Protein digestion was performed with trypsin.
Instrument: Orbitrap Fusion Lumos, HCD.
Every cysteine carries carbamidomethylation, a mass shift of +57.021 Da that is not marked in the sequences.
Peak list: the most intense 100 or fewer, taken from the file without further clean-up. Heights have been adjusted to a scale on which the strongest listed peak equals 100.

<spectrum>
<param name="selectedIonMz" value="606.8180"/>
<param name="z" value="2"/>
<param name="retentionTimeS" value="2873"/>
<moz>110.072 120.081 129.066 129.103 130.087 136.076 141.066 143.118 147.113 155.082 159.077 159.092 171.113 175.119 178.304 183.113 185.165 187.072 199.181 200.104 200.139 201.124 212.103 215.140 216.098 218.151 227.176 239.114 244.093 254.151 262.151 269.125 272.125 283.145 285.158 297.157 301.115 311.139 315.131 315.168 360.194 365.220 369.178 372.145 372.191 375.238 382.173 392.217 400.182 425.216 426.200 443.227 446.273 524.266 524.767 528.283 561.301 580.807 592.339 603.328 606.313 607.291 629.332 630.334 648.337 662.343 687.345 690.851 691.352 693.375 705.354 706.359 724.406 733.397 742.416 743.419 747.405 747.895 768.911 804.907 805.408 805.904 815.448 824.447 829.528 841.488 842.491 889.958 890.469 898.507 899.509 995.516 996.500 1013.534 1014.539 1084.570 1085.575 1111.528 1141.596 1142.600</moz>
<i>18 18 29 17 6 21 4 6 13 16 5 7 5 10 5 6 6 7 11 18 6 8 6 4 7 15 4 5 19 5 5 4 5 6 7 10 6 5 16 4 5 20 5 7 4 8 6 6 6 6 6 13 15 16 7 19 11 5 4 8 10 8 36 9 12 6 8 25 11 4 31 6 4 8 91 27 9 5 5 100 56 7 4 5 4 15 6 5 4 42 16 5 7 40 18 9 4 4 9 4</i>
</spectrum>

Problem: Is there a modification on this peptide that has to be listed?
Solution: Modifications to report: none.

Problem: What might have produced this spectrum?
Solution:
#1 AGADGVLTYFAK	almost certain

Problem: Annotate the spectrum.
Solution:
imm(F) 120.081
b(2) 129.066
y(1)-H2O 129.103
y(1)-NH3 130.087
imm(Y) 136.076
y(1) 147.113
internal AD-CO 159.077
internal AD 187.072
b(3) 200.104
y(2)-H2O 200.139
y(2)-NH3 201.124
internal LT 215.140
y(2) 218.151
internal GAD 244.093
internal DGV 272.125
internal YF-CO 283.145
internal GADG 301.115
internal YF 311.139
b(4) 315.131
y(3) 365.220
y(4) 528.283
y(5) 629.332
y(5) iso1 630.334
y(6)-H2O 724.406
y(6) 742.416
y(6) iso1 743.419
y(7) 841.488
y(7) iso1 842.491
y(8) 898.507
y(8) iso1 899.509
y(9)-H2O 995.516
y(9)-NH3 996.500
y(9) 1013.534
y(9) iso1 1014.539
y(10) 1084.570
y(10) iso1 1085.575
y(11) 1141.596
y(11) iso1 1142.600
Probable co-eluting peptide: LLRDDRYDIYGLDIGSDAISR, charge 4, m/z 607.32; its peaks: y(1) 175.119, b(2) 227.176, y(2) 262.151, y(3) 375.238, y(4) 446.273, y(5) 561.301, y(6) 648.337, y(7) 705.354